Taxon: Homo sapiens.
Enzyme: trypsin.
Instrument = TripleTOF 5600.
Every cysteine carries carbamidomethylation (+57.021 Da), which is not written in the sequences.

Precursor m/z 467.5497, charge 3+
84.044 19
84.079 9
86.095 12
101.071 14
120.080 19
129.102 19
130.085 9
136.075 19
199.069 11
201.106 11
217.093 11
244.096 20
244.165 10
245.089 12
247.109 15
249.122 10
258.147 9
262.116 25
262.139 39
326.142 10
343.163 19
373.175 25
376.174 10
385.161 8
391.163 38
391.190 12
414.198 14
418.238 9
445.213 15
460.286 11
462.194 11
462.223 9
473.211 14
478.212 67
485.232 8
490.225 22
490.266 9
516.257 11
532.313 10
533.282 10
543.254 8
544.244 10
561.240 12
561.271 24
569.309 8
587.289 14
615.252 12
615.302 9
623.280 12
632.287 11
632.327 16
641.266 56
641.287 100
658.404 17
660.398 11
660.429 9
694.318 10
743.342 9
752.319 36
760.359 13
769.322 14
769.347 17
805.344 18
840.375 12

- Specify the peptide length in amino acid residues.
  Residues: 12.

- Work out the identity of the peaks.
  y2+ +DK = 262.139 | y3+ +E = 391.190 | y4+ +S = 478.212 | y5+ +Y = 641.287 | y6+ +Q = 769.347 | y7+ +A = 840.375 | b2+ +FN = 262.116 | b3+ +E = 391.163 | b4+ +V = 490.225 | b5+ +A = 561.271 | b7+ +AQ = 760.359 | y1-H2O+ = 129.102 | y1-NH3+ = 130.085 | y3-H2O+ = 373.175 | y6-NH3+ = 752.319 | y6-H2O++ = 376.174 | b2-NH3+ = 245.089 | b4-NH3+ = 473.211 | b5-H2O+ = 543.254 | b5-NH3+ = 544.244 | b7-NH3+ = 743.342 | internal NE = 244.096 | internal NEV = 343.163 | internal NEVA = 414.198 | immonium E-H2O = 84.044 | immonium Q = 101.071 | immonium F = 120.080 | immonium Y = 136.075

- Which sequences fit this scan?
  1) FNEVAAQYSEDK (very strong)

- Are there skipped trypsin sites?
  It has none.

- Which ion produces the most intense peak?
  You are looking at y5+ at m/z 641.287, which corresponds to the last 5 residues (YSEDK), charge 1+.